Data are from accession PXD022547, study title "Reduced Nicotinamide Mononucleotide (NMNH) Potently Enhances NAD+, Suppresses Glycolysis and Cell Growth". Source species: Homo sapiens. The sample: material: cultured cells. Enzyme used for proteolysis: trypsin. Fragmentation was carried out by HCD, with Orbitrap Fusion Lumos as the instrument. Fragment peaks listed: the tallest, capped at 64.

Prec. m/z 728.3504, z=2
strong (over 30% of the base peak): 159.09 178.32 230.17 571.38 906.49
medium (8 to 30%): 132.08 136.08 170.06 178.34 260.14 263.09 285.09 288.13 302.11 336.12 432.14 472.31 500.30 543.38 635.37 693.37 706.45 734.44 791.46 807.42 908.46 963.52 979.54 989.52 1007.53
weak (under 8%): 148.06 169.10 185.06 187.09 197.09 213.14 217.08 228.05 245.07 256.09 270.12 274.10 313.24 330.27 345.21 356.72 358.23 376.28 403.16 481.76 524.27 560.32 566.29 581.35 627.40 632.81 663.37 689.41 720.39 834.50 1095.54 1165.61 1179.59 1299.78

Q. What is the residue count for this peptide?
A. 10 residues long.

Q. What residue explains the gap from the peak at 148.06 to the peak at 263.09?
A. The difference is 115.03, which corresponds to aspartate (D), residue mass 115.03.

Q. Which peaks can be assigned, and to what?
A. 148.06: y1 +E; 263.09: y2 +D; 571.38: b3 +VNK(+229.16); 734.44: b4 +Y; 791.46: b5 +G; 906.49: b6 +D; 1007.53: b7 +T; 245.07: y2-H2O; 197.09: b2-NH3; 989.52: b7-H2O; 543.38: a3; 706.45: a4; 979.54: a7; 217.08: internal-DT; 256.09: internal-GDT-H2O; 260.14: internal-TW-CO; 270.12: internal-TW-H2O; 274.10: internal-GDT; 288.13: internal-TW; 302.11: internal-WD; 336.12: internal-YGD; 472.31: internal-NK(+229.16); 635.37: internal-NK(+229.16)Y; 693.37: internal-K(+229.16)YGD; 136.08: imm(Y); 159.09: imm(W); 230.17: tag ion

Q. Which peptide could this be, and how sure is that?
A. VNK(+229.16)YGDTWDE 0.99

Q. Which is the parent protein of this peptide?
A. OCIA domain-containing protein 1 (OCIAD1, Q9NX40), residues 236 to 245.

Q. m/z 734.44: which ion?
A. The ion observed at m/z 734.44 is b4. It represents the first 4 residues (VNKY), charge 1+.

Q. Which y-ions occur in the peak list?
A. y1 and y2.

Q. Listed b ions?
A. b3, b4, b5, b6 and b7.